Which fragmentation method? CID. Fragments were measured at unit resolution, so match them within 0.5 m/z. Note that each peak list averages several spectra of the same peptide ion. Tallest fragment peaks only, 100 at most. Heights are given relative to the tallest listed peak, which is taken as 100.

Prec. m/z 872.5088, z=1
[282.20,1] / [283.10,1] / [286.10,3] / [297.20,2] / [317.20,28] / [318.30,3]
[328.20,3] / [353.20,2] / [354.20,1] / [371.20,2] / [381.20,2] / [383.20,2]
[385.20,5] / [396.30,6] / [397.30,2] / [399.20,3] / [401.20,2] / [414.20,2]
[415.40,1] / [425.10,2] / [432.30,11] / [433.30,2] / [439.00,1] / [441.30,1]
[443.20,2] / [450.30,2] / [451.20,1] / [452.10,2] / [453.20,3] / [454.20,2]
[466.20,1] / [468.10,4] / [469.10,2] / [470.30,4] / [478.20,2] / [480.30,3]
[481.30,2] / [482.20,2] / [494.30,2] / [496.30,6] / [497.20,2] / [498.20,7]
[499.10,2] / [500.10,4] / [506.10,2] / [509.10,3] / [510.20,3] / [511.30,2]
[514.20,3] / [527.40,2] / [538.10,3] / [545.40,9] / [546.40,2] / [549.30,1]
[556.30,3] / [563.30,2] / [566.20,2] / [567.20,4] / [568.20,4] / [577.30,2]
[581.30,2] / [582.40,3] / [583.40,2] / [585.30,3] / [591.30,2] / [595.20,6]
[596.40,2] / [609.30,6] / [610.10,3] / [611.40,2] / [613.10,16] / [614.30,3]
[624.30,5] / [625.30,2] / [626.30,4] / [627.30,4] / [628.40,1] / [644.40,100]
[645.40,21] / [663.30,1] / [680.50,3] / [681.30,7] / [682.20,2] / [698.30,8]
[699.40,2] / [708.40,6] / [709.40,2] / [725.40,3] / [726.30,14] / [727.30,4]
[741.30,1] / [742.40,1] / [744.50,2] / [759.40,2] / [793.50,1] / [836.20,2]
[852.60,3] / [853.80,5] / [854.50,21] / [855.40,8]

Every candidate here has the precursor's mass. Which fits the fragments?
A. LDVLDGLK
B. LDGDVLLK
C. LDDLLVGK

A. Matched b and y ions stand at 10 for A, 7 for B and 3 for C.

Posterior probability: 99%
Fragment ions: 317.20 [y3] | 432.30 [y4] | 433.30 [y4 iso1] | 545.40 [y5] | 546.40 [y5 iso1] | 613.10 [b6] | 644.40 [y6] | 645.40 [y6 iso1] | 726.30 [b7] | 727.30 [b7 iso1] | 854.50 [parent-H2O]